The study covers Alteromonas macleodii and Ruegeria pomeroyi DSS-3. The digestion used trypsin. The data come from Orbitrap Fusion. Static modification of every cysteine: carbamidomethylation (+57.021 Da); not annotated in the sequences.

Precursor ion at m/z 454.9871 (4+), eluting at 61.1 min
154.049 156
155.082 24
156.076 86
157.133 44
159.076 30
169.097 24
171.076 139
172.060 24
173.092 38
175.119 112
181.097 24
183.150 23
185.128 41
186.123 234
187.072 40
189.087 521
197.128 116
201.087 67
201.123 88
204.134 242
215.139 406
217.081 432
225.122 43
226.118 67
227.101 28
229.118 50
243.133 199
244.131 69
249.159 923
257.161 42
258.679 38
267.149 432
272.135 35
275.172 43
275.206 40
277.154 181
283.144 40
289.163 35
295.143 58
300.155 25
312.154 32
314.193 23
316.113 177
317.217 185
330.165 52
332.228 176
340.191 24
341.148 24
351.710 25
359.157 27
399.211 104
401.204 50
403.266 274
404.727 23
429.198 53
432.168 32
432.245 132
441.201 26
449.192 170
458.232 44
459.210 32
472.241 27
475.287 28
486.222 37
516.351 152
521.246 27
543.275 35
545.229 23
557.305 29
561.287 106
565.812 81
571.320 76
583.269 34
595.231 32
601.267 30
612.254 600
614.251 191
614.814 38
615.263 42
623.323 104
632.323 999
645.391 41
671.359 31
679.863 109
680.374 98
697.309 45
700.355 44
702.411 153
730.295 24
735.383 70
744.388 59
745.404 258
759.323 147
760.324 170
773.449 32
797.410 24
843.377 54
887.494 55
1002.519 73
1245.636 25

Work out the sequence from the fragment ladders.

The neutral mass calculated from the precursor m/z 454.9871 and charge 4+ is 1815.919 Da.

y ions, from the C-terminus, starting at water plus a proton (19.018):
y2 275.206: +256.188 = a gap consistent with K + K
y3 332.228: +57.022 = G
y4 403.266: +71.038 = A
y5 516.351: +113.085 = L/I
y6 645.391: +129.040 = E
y7 702.411: +57.020 = G
y8 773.449: +71.038 = A
y9 887.494: +114.045 = N
y10 1002.519: +115.025 = D
y12 1245.636: +243.117 = possibly D + K, or G + W, or R + S (order not shown)
Spacing between the final y ion and MH+: 571.29 = a stretch that the mass alone does not identify

Beginning at a proton (1.007), read the b ions from the N-terminus:
b2 217.081: +216.074 = possibly D + T, or E + S (order not shown)
b3 330.165: +113.084 = L/I
b4 459.210: +129.045 = E

Across the two ladders, b 459.210 to the complement of y 1245.636: 113.09 = L/I

Putting the steps together: [gap 216.074]LEL[gap 243.117]DNAGELAG[gap 256.188]. This is not a full sequence. L is written for L/I.

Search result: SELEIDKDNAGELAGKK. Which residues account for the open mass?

The gap of 216.074 is SE, calculated 216.075.
The gap of 243.117 is DK, calculated 243.122.
The gap of 256.188 is KK, calculated 256.190.
Peptide mass: 1815.921 Da (calculated).

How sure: 99%
Assigned peaks: a2 (189.087); b2 (217.081); int. AGK (257.161); y5²⁺ (258.679); y2 (275.206); int. GEL (300.155); b3-H2O (312.154); y6-H2O²⁺ (314.193); b3 (330.165); y3 (332.228); y7²⁺ (351.710); int. DKD (359.157); y4 (403.266); b4-H2O (441.201); b4 (459.210); int. IDKD (472.241); y5 (516.351); y11²⁺ (565.812); y12-NH3²⁺ (614.814); y12²⁺ (623.323); y6 (645.391); y13-NH3²⁺ (671.359); y13²⁺ (679.863); y7 (702.411); y14-H2O²⁺ (735.383); y14²⁺ (744.388); y8 (773.449); y9 (887.494); y10 (1002.519); y12 (1245.636)
Another precursor seems to contribute: YLAEDLGK [z=2] - y2 (204.134); b2 (277.154); y3 (317.217); y4 (432.245); y5 (561.287); y6 (632.323); y7 (745.404)